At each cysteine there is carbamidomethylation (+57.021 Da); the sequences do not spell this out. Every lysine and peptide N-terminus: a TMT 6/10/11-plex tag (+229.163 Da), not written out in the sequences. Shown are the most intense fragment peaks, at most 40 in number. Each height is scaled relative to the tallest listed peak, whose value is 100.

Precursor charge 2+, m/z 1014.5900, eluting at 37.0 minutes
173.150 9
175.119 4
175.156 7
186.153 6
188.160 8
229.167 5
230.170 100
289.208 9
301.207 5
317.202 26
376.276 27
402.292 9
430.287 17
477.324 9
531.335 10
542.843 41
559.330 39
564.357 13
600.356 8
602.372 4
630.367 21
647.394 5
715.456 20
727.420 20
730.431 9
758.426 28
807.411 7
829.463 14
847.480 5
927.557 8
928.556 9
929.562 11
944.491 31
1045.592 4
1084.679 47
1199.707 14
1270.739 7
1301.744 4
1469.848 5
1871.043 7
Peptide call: SLEAQADKYSTK
Confidence: 99%
Elemental formula: C81[13C]12H153N18[15N]3O28 | Intensity explained: 75% | Protein: Tropomyosin beta chain (Tpm2, P58774) | Organism: Mus musculus | Order not fixed by the main ion series: none
Peak assignments: 230.170 = tag ion | 289.208 = a(1) | 317.202 = b(1) | 376.276 = y(1) | 402.292 = a(2) | 430.287 = b(2) | 477.324 = y(2) | 531.335 = a(3) | 559.330 = b(3) | 564.357 = y(3) | 600.356 = y(6)++ | 602.372 = a(4) | 630.367 = b(4) | 727.420 = y(4) | 730.431 = a(5) | 758.426 = b(5) | 829.463 = b(6) | 847.480 = y(11)-H2O++ | 944.491 = b(7) | 1084.679 = y(5) | 1199.707 = y(6) | 1270.739 = y(7) | 1301.744 = b(8) | 1469.848 = y(9)

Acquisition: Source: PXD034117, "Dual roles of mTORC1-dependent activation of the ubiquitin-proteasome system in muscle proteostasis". Sample: Mus musculus. The protease here was trypsin. The mass spectrometer used for acquisition was Q Exactive HF.